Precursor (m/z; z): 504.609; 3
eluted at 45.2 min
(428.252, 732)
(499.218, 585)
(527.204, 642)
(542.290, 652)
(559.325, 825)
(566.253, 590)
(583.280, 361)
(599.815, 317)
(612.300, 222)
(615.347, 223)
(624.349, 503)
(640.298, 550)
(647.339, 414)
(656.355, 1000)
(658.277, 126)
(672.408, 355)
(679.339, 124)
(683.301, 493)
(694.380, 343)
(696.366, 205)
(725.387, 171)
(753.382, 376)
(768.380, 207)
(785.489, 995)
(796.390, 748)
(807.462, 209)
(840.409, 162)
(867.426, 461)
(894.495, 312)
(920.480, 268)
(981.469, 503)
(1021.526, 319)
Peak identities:
559.325 y5
672.408 y6 +I
785.489 y7 +L
599.815 y10^2+ +IM(+15.99)E(+23.96)
656.355 y11^2+ +L
840.409 b7
428.252 y4-NH3
542.290 y5-NH3
920.480 y8-H2O
1021.526 y9-CH4SO
647.339 y11-H2O^2+
Interpretation: TVLIM(+15.99)ELINNIAK plus an aluminium ion in place of three protons (+23.958 Da), site not determined (prob. 40%); or another sequence or form (prob. 60%)
Observed mass: 1510.805 Da

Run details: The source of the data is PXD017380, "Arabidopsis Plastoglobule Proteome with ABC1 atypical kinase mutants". The sample was prepared from Arabidopsis thaliana. Conditions of this sample: strain: Col-0; time: 2.5 weeks growth; medium: soil, 16 hour photoperiod. Peptides were produced with trypsin as the protease. MS/MS acquired on Q Exactive.